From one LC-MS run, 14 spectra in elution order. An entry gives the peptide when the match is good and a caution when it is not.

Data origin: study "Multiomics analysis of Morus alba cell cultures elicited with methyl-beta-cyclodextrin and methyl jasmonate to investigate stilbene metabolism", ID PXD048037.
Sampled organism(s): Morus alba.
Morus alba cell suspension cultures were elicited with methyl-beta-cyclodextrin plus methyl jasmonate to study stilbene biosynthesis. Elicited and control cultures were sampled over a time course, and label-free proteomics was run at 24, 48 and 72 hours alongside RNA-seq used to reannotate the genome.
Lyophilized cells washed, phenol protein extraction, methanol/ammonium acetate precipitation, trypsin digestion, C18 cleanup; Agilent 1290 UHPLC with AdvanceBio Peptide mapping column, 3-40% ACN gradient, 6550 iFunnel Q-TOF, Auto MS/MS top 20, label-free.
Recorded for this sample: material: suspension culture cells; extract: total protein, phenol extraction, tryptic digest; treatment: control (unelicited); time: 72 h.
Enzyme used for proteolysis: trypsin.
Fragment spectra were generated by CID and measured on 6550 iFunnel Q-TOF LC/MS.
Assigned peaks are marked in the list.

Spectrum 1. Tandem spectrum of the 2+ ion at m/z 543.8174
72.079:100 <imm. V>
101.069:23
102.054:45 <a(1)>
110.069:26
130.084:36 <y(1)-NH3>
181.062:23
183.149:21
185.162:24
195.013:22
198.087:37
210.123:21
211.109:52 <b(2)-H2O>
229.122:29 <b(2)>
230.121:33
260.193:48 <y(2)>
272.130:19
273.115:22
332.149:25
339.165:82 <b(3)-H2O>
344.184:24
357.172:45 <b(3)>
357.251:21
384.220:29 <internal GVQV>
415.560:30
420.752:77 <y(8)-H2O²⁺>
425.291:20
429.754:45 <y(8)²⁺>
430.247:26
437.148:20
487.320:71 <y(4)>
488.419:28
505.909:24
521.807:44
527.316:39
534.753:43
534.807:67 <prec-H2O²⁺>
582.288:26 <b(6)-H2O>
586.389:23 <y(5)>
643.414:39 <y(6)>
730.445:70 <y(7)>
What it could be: {"EVQSGVQVLK": "90%"}
Formula: C47H83N13O16; Bonds covered: 6 of 9; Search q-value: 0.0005; Source protein: DUF1421 domain-containing protein (L484_020546, W9S8S3); Position in protein: 201-210

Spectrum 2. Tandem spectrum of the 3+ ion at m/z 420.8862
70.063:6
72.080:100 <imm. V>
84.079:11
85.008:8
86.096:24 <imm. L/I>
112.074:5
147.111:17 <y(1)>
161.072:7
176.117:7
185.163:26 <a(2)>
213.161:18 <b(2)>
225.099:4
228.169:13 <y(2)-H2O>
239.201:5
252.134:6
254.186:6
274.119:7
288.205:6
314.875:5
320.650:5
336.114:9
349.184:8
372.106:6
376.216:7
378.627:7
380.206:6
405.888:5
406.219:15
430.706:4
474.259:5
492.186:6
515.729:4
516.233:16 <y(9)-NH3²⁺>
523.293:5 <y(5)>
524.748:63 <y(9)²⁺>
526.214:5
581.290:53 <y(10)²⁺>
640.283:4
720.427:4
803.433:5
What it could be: {"VIC[Carbamidomethyl]DHLGYGVK": "90%"}
Formula: C56H89N15O16S; Bonds covered: 4 of 10; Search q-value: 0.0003

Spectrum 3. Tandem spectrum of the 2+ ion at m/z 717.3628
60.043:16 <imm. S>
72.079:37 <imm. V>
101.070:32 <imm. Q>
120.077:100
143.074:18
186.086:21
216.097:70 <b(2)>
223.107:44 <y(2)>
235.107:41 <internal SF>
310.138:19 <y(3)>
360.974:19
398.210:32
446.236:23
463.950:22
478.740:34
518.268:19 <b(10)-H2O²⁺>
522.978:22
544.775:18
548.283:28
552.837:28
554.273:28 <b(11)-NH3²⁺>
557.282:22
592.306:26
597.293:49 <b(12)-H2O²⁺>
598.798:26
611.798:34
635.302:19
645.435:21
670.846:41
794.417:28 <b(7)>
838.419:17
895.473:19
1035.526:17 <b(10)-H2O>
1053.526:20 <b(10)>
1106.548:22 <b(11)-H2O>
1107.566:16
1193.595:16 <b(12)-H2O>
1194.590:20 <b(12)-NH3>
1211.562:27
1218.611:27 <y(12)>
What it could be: {"SQTVQLHSATASFG": "90%"}
Formula: C61H96N18O22; Bonds covered: 5 of 13; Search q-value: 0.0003; Source protein: Inhibitor I9 domain-containing protein (L484_003889, W9S1E1); Position in protein: 93-106

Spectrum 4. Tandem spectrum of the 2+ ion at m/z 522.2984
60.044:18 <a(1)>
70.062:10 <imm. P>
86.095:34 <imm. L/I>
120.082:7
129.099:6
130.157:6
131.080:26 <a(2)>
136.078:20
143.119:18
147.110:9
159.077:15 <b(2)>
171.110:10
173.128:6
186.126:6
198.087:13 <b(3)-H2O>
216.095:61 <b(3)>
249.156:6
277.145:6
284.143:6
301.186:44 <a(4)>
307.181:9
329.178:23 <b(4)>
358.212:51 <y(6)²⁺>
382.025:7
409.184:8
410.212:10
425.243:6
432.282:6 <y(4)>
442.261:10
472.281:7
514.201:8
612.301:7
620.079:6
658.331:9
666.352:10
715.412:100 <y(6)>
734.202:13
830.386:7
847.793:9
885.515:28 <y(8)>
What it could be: {"SAGLPWTIAK": "90%"}
Formula: C49H78N12O13; Bonds covered: 4 of 9; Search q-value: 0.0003; Source protein: Acylpyruvase FAHD1 (L484_007204, W9SF71); Position in protein: 110-119

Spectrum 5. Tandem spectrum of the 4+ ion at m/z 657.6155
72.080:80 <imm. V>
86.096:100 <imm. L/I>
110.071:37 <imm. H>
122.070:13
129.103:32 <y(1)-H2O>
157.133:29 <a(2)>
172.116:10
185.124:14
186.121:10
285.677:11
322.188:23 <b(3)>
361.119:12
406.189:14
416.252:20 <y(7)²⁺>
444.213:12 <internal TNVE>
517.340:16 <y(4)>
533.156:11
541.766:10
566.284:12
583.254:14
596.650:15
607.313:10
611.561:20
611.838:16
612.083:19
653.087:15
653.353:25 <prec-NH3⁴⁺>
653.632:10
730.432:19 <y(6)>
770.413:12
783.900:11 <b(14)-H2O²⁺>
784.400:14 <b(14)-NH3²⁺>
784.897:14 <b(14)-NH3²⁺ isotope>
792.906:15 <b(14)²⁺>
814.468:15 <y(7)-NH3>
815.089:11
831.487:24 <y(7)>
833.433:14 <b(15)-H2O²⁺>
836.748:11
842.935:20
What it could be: {"LAHLYEIGEDKDLSVLTNVELKK": "60%"}

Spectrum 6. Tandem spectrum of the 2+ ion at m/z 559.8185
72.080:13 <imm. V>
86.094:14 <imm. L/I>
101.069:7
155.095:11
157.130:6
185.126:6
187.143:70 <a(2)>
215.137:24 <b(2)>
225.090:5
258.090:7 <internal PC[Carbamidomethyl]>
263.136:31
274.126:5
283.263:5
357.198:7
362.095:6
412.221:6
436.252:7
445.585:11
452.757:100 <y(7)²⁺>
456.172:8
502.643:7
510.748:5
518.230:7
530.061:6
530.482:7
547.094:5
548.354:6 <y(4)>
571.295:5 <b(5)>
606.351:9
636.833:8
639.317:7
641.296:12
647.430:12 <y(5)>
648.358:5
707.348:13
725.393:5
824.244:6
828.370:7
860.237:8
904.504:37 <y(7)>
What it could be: {"TLPC[Carbamidomethyl]VILFR": "70%"}

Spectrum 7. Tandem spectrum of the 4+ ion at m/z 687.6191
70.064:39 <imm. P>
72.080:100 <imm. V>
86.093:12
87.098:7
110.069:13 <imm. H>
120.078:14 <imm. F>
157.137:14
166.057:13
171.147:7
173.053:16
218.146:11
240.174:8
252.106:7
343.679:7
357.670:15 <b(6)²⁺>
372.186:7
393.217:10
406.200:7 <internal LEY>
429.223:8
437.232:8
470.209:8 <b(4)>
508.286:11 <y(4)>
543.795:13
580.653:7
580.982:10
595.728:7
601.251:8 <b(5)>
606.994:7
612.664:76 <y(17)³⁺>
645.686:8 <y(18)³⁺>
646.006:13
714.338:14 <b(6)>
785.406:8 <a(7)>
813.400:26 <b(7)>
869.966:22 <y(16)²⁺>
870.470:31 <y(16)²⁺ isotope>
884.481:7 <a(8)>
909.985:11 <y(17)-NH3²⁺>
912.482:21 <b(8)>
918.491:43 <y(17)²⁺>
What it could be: {"AFHNMLVVPPGSGIVHQVNLEYLGR": "90%"}
Formula: C125H195N35O33S; Bonds covered: 7 of 24; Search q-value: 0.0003

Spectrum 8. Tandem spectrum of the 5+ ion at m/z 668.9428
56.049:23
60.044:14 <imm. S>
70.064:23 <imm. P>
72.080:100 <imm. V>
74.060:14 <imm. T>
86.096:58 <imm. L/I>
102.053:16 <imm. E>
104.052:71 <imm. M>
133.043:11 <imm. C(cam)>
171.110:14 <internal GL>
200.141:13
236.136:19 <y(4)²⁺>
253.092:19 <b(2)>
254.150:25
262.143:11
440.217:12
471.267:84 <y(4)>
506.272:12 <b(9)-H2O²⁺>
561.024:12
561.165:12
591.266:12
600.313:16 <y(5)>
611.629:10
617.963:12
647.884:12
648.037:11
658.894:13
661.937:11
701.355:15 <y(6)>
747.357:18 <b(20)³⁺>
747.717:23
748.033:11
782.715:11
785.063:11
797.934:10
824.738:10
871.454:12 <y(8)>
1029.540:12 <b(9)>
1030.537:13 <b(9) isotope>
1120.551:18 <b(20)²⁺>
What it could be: {"DHVLNHLSIPAAC[Carbamidomethyl]FTHPEISMVGLTEPQAR": "60%"}

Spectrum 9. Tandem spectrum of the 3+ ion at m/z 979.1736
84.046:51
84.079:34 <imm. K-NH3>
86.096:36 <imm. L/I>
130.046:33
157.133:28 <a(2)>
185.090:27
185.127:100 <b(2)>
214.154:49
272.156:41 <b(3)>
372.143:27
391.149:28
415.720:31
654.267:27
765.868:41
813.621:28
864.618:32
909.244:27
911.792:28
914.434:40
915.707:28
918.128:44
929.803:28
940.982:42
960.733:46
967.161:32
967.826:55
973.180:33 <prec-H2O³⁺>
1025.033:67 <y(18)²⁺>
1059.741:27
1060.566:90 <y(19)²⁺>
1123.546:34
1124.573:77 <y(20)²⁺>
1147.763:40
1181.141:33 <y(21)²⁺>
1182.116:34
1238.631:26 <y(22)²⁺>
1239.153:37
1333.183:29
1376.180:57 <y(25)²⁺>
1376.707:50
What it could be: {"LASSTDIQAAVVLHPGWLTDEEINEVK": "90%"}
Formula: C130H207N33O44; Bonds covered: 7 of 26; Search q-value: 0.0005; Source protein: Dienelactone hydrolase domain-containing protein (L484_010041, W9RU07); Position in protein: 138-164

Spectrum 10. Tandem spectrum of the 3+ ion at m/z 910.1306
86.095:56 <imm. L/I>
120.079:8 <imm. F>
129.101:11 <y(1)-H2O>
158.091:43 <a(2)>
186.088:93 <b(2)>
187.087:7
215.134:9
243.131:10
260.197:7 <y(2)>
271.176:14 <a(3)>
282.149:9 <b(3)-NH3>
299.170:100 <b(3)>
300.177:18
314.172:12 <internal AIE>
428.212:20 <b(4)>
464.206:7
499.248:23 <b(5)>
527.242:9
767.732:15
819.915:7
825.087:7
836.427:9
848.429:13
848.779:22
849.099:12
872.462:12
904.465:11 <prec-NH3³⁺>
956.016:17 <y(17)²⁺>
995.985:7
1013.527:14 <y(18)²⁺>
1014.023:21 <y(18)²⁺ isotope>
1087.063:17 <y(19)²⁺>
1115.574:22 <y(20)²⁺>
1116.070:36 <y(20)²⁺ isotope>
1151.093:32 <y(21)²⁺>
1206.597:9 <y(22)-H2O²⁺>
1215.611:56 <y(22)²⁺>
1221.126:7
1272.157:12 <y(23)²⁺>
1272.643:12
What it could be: {"NAIEAGFDGVEIHAAHGYLIDQFLK": "90%"}
Formula: C125H186N32O37; Bonds covered: 8 of 24; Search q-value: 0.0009; Source protein: 12-oxophytodienoate reductase 1 (L484_014300, W9RK25); Position in protein: 191-215

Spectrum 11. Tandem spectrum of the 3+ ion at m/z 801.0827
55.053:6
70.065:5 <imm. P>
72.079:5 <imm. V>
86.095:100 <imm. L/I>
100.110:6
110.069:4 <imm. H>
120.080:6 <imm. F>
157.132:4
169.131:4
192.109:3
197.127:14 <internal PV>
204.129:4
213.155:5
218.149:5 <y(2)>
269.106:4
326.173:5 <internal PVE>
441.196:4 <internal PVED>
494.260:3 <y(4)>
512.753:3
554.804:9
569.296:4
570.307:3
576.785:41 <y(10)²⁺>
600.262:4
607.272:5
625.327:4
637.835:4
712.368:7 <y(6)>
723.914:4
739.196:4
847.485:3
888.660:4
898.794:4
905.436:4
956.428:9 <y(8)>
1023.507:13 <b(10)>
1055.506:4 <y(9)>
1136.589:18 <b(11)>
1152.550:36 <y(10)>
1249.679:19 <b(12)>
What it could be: {"VLTIHGSADEIIPVEDAFEFAK": "90%"}
Formula: C110H169N25O35; Bonds covered: 8 of 21; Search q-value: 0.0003; Source protein: Serine aminopeptidase S33 domain-containing protein (L484_027288, W9QUN6); Position in protein: 22-43

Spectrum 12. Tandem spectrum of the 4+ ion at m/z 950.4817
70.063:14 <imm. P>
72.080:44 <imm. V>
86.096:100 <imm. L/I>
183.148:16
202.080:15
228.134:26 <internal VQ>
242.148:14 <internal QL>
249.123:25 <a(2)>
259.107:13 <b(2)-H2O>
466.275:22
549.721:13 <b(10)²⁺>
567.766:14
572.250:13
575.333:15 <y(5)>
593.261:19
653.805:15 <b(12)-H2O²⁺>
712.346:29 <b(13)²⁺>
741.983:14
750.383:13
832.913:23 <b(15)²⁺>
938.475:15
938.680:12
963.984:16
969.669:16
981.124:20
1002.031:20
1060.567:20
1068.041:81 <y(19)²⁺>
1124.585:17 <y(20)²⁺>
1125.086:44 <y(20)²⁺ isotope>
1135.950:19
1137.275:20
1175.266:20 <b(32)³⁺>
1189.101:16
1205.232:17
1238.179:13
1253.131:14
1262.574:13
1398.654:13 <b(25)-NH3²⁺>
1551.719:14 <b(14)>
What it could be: {"EFNDDPSVHGILVQLPLPSHMNEENILNAVSIEK": "60%"}

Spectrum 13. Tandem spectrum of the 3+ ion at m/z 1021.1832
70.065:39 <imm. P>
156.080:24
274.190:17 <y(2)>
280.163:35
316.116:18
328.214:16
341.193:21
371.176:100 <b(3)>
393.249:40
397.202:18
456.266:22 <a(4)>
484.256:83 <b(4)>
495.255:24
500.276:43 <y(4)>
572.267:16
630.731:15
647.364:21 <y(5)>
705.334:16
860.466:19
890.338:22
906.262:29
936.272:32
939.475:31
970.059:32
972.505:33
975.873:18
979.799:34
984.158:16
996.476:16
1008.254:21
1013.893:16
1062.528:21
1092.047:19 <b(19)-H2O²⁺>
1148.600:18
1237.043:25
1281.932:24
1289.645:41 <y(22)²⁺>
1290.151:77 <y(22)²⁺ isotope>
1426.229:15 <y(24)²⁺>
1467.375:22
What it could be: {"LPC[Carbamidomethyl]IPGELPTLNDWENHLTTIFPEVR": "60%"}

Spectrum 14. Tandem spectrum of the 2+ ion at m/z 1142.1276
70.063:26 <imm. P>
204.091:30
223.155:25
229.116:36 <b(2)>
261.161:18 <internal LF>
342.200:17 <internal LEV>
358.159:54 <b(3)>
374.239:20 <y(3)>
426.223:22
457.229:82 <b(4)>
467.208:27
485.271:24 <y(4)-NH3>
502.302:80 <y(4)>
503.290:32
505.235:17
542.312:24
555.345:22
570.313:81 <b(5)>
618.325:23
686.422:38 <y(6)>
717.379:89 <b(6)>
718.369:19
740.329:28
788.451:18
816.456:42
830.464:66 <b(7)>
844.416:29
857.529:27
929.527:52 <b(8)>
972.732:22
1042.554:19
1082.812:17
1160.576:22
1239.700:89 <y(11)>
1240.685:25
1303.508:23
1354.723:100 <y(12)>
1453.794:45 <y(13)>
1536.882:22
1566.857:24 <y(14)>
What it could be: {"DLEVLFLVDPIDEVAIQNLK": "99%"}
Formula: C105H171N23O33; Bonds covered: 11 of 19; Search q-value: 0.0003; Source protein: Heat shock protein 90 (L484_020019, W9SBQ7); Position in protein: 579-598